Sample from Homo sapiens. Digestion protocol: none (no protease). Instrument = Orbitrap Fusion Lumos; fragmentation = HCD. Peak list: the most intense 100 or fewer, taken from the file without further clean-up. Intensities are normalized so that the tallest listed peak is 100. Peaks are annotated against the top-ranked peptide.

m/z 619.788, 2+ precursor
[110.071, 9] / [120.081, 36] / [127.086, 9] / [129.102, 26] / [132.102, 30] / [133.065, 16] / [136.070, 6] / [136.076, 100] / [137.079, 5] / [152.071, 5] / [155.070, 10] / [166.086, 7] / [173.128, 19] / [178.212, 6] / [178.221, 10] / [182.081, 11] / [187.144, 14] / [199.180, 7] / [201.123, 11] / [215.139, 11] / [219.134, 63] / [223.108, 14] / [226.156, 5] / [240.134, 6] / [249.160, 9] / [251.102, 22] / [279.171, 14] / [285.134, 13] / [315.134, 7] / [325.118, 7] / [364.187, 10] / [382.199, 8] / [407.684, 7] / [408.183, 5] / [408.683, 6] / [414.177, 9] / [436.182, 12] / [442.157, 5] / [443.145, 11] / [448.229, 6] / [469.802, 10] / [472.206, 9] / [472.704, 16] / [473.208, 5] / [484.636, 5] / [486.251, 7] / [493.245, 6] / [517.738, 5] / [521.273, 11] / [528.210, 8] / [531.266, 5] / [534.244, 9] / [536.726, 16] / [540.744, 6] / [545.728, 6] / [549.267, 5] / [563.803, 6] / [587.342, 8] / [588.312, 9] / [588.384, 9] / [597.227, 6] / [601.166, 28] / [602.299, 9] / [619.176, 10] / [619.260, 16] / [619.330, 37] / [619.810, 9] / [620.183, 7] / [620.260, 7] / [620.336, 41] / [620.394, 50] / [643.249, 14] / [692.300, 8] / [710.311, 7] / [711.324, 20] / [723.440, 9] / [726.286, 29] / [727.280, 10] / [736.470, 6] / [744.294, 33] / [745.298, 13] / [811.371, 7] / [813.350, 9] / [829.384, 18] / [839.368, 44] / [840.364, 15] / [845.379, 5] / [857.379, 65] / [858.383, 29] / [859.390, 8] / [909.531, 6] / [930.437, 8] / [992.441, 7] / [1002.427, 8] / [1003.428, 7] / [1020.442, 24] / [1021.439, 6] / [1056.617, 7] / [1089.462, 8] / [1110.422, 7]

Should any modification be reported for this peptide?
Nope.

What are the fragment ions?
| m/z | ion |
|---|---|
| 136.076 | imm Y |
| 857.379 | b7 |
| 219.134 | y2 |
| 839.368 | b7-H2O |
| 120.081 | imm F |
| 744.294 | b6 |
| 132.102 | y1 |
| 858.383 | b7 iso1 |
| 726.286 | b6-H2O |
| 1020.442 | b8 |
| 251.102 | int. YS |
| 829.384 | a7 |
| 840.364 | b7-H2O iso1 |
| 643.249 | b5 |
| 187.144 | int. TI-CO |
| 223.108 | int. YS-CO |
| 285.134 | b2 |
| 745.298 | b6 iso1 |
| 215.139 | int. TI |
| 201.123 | y2-H2O |
| 364.187 | y3-H2O |
| 414.177 | b3 |
| 110.071 | imm H |
| 859.390 | b7 iso2 |
| 382.199 | y3 |
| 1089.462 | b9-H2O |
| 1002.427 | b8-H2O |
| 992.441 | a8 |
| 1003.428 | b8-H2O iso1 |
| 545.728 | b9-NH3++ |
| 1021.439 | b8 iso1 |
| 137.079 | imm Y iso1 |

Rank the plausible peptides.
FHENDTIYSL, probability 99%

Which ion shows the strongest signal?
m/z 136.076 is labelled imm Y, which refers to the immonium ion of tyrosine.

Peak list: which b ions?
b2, b3, b5, b6, b7 and b8.